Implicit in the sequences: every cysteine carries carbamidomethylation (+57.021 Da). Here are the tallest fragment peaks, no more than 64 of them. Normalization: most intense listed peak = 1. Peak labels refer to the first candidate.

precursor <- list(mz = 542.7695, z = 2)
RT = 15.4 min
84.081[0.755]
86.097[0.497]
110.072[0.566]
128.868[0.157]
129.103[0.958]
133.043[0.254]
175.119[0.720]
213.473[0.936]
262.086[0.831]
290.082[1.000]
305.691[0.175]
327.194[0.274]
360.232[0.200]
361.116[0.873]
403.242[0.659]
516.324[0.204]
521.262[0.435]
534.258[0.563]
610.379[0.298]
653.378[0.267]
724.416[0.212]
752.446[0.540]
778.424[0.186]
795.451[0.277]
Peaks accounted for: y1 +R (175.119) | y3 +GK[+43.0058] (403.242) | y4 +L (516.324) | y5 +H (653.378) | y5^2+ (327.194) | y6 +A (724.416) | y7 +A (795.451) | b2 +CE (290.082) | b3 +A (361.116) | y7-NH3 (778.424) | a1 (133.043) | a2 (262.086) | parent-NH3^2+ (534.258) | imm L/I (86.097) | imm H (110.072)
Interpretation: CEAAHLGK[+43.0058]R 0.85
Modifications: carbamylation on K8
Chemical formula: C43H73N17O14S
Bond coverage: 6 of 8
Observed mass: 1083.524 Da
Order not fixed by the main ion series: C1-E2, G7-K8

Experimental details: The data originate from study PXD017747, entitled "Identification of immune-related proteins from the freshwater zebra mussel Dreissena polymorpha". The specimen is from Dreissena polymorpha. Proteolysis was carried out with trypsin. For these measurements the instrument was Q Exactive HF.